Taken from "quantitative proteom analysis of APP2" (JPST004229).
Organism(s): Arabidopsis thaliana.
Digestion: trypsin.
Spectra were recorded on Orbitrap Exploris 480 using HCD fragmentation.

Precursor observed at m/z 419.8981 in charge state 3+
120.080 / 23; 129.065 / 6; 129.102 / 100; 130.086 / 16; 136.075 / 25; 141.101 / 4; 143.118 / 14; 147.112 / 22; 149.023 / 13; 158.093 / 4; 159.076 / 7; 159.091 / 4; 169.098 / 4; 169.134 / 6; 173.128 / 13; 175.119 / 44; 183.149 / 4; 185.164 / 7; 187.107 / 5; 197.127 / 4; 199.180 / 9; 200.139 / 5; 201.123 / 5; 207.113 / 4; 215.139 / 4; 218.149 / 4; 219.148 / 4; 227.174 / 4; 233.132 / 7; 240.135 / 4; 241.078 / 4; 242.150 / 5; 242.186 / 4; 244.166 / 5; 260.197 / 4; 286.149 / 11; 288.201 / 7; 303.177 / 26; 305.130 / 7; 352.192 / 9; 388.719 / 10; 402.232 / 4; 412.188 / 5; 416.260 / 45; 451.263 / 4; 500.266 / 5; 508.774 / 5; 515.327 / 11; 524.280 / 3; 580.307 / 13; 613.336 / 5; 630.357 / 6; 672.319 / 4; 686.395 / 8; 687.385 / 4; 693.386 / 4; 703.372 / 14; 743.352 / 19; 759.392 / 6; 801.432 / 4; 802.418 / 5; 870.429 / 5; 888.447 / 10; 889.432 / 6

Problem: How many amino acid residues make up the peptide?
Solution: Residues: 11.

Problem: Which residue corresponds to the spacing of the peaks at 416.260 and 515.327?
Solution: For a gap of 99.067, the match is valine (V), with residue mass 99.068.

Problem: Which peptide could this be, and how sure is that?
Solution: {"AGLKEEDVLQR": "confident, 99%"}

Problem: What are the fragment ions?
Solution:
175.119  y1 +R
303.177  y2 +Q
416.260  y3 +L
515.327  y4 +V
630.357  y5 +D
759.392  y6 +E
888.447  y7 +E
508.774  y8(2+) +K
129.065  b2 +AG
242.150  b3 +L
743.352  b7
158.093  y1-NH3
286.149  y2-NH3
613.336  y5-NH3
870.429  y7-H2O

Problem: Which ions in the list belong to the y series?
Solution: y1, y2, y3, y4, y5, y6, y7 and y8.

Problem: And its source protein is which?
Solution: Cysteine--tRNA ligase, chloroplastic/mitochondrial (SYCO, F4IPY2), residues 498 to 508; it is shared, with other genes numbering 1.